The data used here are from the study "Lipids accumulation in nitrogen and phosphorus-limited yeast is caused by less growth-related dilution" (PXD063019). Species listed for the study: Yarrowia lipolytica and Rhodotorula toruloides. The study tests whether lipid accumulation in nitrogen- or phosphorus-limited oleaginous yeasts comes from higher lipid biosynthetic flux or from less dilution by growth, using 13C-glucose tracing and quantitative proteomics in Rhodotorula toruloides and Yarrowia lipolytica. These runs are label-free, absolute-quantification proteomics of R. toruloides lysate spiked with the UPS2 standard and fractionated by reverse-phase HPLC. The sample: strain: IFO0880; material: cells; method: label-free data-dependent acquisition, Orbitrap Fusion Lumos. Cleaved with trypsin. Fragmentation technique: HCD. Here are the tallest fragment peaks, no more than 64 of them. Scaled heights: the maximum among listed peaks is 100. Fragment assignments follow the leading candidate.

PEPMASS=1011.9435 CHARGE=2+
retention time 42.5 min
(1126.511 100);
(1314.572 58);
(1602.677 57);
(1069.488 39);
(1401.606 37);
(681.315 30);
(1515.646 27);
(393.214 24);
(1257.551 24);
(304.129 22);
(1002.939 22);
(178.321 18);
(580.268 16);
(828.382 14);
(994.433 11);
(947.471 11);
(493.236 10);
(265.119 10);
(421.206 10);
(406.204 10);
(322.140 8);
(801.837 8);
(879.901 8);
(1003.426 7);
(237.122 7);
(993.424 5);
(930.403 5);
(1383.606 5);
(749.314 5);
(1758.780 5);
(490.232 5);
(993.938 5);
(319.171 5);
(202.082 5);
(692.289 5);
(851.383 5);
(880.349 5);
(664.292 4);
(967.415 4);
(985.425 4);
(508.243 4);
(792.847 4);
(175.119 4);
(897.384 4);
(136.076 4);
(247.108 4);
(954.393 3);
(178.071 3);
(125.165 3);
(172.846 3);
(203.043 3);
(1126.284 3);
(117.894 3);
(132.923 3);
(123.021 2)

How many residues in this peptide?
Its length is 21 residues.

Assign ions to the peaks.
y1+ +R = 175.119, y3+ +GS = 319.171, y4+ +S = 406.204, y5+ +S = 493.236, y6+ +S = 580.268, y7+ +T = 681.315, y8+ +F = 828.382, y11+ +GPS = 1069.488, y12+ +G = 1126.511, y13+ +M = 1257.551, y14+ +G = 1314.572, y15+ +S = 1401.606, y16+ +N = 1515.646, y17+ +S = 1602.677, y17++ = 801.837, y18++ +V = 851.383, y19+ +G = 1758.780, y20++ +T = 930.403, b2+ +YT = 265.119, b3+ +G = 322.140, b4+ +V = 421.206, b5+ +S = 508.243, b9+ = 897.384, b10+ +G = 954.393, y7-NH3+ = 664.292, y15-H2O+ = 1383.606, y17-H2O++ = 792.847, b2-H2O+ = 247.108, b3-H2O+ = 304.129, b5-H2O+ = 490.232, b7-NH3+ = 692.289, b8-NH3+ = 749.314, b9-NH3+ = 880.349, a2+ = 237.122, a4+ = 393.214, p-H2O++ = 1002.939, p-NH3++ = 1003.426, internal-SN = 202.082, imm(Y) = 136.076

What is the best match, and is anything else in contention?
YTGVSNSGMGGPSFTSSSGSR (0.99)

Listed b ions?
b2, b3, b4, b5, b9 and b10.

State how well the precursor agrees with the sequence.
From the calculated m/z, 1011.9447, an error of -1.2 ppm follows.

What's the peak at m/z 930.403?
Ion: y20++. m/z: 930.403. Corresponds to the last 20 residues (TGVSNSGMGGPSFTSSSGSR), charge 2+.

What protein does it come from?
RHTO0S09e03752g1_1 (RHTO0S_09e03752g, A0A061B4I8, Rhodotorula toruloides), residues 175 to 195 (other genes whose proteins hold it: 2).